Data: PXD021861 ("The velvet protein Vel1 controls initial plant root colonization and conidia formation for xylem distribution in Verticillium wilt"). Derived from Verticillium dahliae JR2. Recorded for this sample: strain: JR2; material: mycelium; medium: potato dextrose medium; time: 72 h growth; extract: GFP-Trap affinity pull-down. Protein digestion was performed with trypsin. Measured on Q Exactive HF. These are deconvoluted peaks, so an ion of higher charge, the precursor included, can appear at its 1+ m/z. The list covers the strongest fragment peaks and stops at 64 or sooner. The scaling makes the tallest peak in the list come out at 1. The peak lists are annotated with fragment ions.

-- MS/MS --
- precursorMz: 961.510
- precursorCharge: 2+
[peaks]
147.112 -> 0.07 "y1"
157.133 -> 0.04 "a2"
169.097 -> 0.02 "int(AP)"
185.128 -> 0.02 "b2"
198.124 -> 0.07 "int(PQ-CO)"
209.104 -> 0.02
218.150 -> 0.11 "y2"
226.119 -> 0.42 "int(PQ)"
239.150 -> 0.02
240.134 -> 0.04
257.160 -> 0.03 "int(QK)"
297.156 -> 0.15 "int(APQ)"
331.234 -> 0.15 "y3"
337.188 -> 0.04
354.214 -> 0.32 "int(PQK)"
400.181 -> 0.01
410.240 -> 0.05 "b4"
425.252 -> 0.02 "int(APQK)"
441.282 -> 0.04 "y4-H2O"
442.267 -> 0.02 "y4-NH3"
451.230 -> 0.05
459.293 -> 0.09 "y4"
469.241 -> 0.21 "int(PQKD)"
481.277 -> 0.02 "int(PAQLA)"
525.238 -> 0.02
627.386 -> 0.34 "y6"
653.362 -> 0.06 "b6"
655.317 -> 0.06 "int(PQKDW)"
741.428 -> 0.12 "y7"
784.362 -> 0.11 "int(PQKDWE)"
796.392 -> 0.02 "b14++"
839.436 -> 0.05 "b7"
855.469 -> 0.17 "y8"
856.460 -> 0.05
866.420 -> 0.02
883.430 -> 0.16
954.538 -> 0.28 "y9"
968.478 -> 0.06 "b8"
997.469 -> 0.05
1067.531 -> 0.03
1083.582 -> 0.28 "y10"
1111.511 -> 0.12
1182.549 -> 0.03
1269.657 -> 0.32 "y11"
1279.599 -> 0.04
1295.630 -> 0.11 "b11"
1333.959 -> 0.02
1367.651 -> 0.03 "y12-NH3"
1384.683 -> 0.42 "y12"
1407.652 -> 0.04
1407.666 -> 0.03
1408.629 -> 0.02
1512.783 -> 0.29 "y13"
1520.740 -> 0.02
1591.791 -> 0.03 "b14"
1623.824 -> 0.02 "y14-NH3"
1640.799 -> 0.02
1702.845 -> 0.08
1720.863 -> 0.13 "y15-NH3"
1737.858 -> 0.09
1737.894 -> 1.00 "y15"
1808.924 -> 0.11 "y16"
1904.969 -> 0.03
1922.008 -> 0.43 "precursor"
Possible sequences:
* LAPQKDWEVNNPAQLAK - almost certain, 99%
Mods: none | Chemical formula: C86H136N24O26 | Explained intensity: 86% | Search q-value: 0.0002 | Taxon: Verticillium dahliae | Precursor neutral mass: 1921.005 Da